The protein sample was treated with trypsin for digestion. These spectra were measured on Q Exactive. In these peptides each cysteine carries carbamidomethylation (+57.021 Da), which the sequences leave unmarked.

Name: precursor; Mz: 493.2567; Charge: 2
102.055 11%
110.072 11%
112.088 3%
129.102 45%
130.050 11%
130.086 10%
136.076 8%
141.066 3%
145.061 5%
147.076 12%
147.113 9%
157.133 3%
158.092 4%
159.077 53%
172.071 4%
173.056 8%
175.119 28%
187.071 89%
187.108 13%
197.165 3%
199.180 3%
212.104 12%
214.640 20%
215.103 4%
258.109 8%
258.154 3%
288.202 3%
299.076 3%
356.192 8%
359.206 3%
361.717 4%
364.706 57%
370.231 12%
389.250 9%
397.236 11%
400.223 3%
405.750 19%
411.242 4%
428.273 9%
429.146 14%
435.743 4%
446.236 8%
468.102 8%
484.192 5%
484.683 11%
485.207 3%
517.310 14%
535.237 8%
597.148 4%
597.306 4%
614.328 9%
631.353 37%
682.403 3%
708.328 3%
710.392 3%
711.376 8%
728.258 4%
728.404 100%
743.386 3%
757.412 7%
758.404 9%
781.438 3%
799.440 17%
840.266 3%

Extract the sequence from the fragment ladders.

Precursor: m/z 493.2567; charge: 2+; neutral mass: 984.499 Da.

y series, C-terminal end first, starting from the mass of water plus a proton (19.018):
y1 175.119: +156.101 = R
y2 288.202: +113.083 = L/I
y3 389.250: +101.048 = T
y4 517.310: +128.060 = Q
y5 631.353: +114.043 = N
y6 728.404: +97.051 = P
y7 799.440: +71.036 = A
Gap from the last y ion to MH+: 186.07 = a gap, perhaps W, or A + D, or E + G

Here is the b series, read from the N-terminus and starting from a proton (1.007):
b 187.071: +186.064 = a gap, perhaps W, or A + D, or E + G
b 258.109: +71.038 = A

Putting the steps together: <gap 186.064>APNQTLR. This is not a full sequence. I and L are not distinguished.

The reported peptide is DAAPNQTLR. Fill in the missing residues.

186.064: DA, 186.064 by calculation
The whole peptide comes to 984.499 Da, against 984.499 measured.

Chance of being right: 99%
Ion assignments:
  728.404 y6
  187.071 b2
  364.706 y6 2+
  159.077 a2
  631.353 y5
  175.119 y1
  799.440 y7
  517.310 y4
  212.104 internal PN
  389.250 y3
  614.328 y5-NH3
  356.192 y6-NH3 2+
  258.109 b3
  711.376 y6-NH3
  158.092 y1-NH3
  435.743 y8 2+
  710.392 y6-H2O
  781.438 y7-H2O
  400.223 y7 2+
  288.202 y2
  112.088 imm. R-NH3